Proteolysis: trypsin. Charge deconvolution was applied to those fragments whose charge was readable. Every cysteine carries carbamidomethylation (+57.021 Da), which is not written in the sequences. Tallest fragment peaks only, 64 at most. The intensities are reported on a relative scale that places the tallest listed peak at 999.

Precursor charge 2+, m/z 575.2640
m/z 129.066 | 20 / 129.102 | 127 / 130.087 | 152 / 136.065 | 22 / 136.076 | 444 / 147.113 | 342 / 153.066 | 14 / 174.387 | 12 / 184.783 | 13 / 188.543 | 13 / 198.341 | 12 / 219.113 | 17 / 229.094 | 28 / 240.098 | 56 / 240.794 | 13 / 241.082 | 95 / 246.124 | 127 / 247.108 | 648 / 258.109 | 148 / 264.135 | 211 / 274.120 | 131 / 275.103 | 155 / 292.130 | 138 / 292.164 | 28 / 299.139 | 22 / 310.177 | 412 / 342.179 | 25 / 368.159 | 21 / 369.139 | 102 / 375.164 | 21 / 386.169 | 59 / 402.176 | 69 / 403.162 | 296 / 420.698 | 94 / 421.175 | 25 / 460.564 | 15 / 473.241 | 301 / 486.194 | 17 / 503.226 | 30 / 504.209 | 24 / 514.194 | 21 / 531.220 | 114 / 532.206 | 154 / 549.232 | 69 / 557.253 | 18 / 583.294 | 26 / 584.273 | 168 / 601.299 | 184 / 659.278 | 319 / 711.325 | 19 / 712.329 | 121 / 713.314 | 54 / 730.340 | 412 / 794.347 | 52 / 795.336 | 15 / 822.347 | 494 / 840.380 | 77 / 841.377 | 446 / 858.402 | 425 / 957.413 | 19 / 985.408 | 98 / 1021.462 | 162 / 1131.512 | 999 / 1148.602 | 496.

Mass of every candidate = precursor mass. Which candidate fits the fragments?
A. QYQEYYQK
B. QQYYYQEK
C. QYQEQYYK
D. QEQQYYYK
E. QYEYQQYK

Choice C, QYQEQYYK. Matched b and y fragment ions: 7 for A, 3 for B, 9 for C, 6 for D and 6 for E.

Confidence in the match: 99%
Fragment ions: y1 = 147.113 | y2 = 310.177 | y3 = 473.241 | y4 = 601.299 | y5 = 730.340 | y6 = 858.402 | y7 = 1021.462 | b2 = 292.130 | b4 = 549.232 | y1-H2O = 129.102 | y1-NH3 = 130.087 | y2-H2O = 292.164 | y4-NH3 = 584.273 | y5-H2O = 712.329 | y5-NH3 = 713.314 | y6-NH3 = 841.377 | y6-H2O++ = 420.698 | b2-H2O = 274.120 | b2-NH3 = 275.103 | b3-H2O = 402.176 | b3-NH3 = 403.162 | b4-H2O = 531.220 | b4-NH3 = 532.206 | b5-H2O = 659.278 | b6-H2O = 822.347 | b7-H2O = 985.408 | a2 = 264.135 | internal-QE-H2O = 240.098 | internal-QE = 258.109 | internal-QEQ-H2O = 368.159 | internal-QEQ = 386.169 | internal-YQE = 421.175 | Y immonium = 136.076